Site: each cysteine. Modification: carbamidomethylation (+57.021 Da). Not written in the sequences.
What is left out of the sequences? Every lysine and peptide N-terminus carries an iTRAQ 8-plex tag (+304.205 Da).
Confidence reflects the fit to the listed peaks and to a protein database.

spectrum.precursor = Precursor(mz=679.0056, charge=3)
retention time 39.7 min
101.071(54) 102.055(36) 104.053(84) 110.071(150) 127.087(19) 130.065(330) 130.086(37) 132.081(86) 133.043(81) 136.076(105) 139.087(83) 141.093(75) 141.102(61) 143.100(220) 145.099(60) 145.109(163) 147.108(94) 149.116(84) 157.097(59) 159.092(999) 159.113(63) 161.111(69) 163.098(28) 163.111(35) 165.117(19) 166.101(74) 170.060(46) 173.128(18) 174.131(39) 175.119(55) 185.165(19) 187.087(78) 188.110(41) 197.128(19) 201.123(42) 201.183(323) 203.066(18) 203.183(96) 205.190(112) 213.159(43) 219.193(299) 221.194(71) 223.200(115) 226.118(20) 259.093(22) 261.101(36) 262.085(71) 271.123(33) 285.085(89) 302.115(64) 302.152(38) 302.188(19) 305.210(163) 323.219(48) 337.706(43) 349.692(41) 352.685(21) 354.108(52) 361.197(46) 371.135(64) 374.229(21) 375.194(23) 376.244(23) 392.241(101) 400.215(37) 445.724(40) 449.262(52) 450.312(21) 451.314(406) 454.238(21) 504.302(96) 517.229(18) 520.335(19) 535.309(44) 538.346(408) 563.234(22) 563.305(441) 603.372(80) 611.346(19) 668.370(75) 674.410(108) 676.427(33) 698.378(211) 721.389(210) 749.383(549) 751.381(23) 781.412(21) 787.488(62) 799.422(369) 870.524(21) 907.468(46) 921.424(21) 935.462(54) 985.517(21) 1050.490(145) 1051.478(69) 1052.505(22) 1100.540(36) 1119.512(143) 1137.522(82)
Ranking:
#1 SGNWWDSVTCSK (0.90)
Elemental formula: C75[13C]14H135N23[15N]2O27S; Monoisotopic mass: 2034.0090 Da; Backbone bonds with an ion: 11 of 11; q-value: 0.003
Annotated peaks: 133.04 -> immonium C(cam), 159.09 -> immonium W, 173.13 -> int. VT-28, 201.12 -> int. VT, 203.07 -> int. DS, 262.09 -> int. TC, 305.21 -> tag ion, 349.69 -> y3^2, 392.24 -> b1, 400.22 -> y4^2, 449.26 -> b2, 451.31 -> y1, 520.34 -> y2-18, 535.31 -> a3, 538.35 -> y2, 563.31 -> b3, 698.38 -> y3, 721.39 -> a4, 749.38 -> b4, 781.41 -> y4-18, 799.42 -> y4, 907.47 -> a5, 935.46 -> b5, 985.52 -> y6, 1050.49 -> b6, 1100.54 -> y7, 1119.51 -> b7-18, 1137.52 -> b7

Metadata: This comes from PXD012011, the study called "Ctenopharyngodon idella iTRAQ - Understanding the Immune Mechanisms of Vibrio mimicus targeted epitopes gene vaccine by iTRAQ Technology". The origin of the sample is Ctenopharyngodon idella. The proteins underwent trypsin digestion. Spectra from Q Exactive.